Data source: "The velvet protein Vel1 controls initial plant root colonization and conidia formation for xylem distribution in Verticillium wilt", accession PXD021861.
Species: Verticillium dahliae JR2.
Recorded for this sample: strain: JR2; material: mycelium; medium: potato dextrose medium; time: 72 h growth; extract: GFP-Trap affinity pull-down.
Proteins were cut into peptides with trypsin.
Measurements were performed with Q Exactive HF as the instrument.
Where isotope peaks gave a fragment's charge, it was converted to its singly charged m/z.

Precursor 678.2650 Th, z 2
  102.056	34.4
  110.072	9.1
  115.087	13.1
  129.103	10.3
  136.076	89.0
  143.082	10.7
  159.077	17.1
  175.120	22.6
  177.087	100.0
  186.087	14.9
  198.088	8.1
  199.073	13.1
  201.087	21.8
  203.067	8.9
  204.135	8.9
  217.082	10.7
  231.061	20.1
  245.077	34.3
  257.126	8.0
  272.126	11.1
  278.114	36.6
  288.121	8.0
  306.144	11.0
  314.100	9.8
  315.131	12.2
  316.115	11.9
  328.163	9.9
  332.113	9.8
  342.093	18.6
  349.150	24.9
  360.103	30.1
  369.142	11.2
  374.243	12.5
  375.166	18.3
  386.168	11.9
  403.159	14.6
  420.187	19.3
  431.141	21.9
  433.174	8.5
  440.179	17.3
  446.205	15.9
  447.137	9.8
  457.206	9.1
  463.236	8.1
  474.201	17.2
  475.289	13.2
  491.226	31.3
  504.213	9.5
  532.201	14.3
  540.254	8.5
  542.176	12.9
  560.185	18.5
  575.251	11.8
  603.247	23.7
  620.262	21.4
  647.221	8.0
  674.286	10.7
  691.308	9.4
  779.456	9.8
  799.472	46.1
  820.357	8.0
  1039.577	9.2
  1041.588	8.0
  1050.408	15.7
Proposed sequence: AAYNAEAEDDESA
Confidence: almost certain, 99%
Other candidates: none close
Molecular formula: C54H78N14O27; Intensity explained: 56%; Cleavages seen: 9 of 12; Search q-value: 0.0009; Protein match: Non-histone chromosomal protein 6 (BJF96_g7740, A0A444RY66); Location: 188-200; Neutral mass: 1354.515 Da
Identified fragments:
  102.056 immonium E
  115.087 a2
  136.076 immonium Y
  143.082 b2
  159.077 y2-H2O
  177.087 y2
  272.126 internal AEA
  288.121 y3-H2O
  306.144 b3
  314.100 internal DES-H2O
  315.131 internal NAE
  316.115 internal AED
  332.113 internal DES
  342.093 internal EDD-H2O
  349.150 internal AYN
  360.103 internal EDD
  386.168 internal NAEA
  403.159 b4-NH3
  420.187 b4
  431.141 internal AEDD
  447.137 internal DDES
  474.201 b5-NH3
  491.226 b5
  603.247 b6-NH3
  620.262 b6
  647.221 y6-H2O
  674.286 b7-NH3
  691.308 b7
  820.357 b8
  1050.408 b10